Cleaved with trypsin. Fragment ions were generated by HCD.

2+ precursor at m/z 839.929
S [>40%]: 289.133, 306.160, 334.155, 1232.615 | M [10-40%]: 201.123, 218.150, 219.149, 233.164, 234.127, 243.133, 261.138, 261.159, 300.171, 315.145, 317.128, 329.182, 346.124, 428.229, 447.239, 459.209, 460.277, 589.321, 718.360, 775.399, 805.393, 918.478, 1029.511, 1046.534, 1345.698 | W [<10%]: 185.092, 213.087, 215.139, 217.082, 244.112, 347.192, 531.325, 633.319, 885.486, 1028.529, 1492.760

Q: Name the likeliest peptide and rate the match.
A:
- WFIWQLSEELEAK (secure, 99%)

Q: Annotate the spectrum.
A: y(2)-NH3 at 201.123; int(EL-CO) at 215.139; int(SE) at 217.082; y(2) at 218.150; int(FI-CO) at 233.164; int(EL) at 243.133; int(FI) at 261.159; int(IW) at 300.171; a(2) at 306.160; int(WQ) at 315.145; y(3)-H2O at 329.182; b(2) at 334.155; int(SEE) at 346.124; y(3) at 347.192; int(IWQ) at 428.229; b(3) at 447.239; int(LSEE) at 459.209; y(4) at 460.277; y(5) at 589.321; b(4) at 633.319; y(6) at 718.360; y(7) at 805.393; y(8) at 918.478; y(9)-H2O at 1028.529; y(9)-NH3 at 1029.511; y(9) at 1046.534; y(10) at 1232.615; y(11) at 1345.698; y(12) at 1492.760

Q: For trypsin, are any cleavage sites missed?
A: There are none.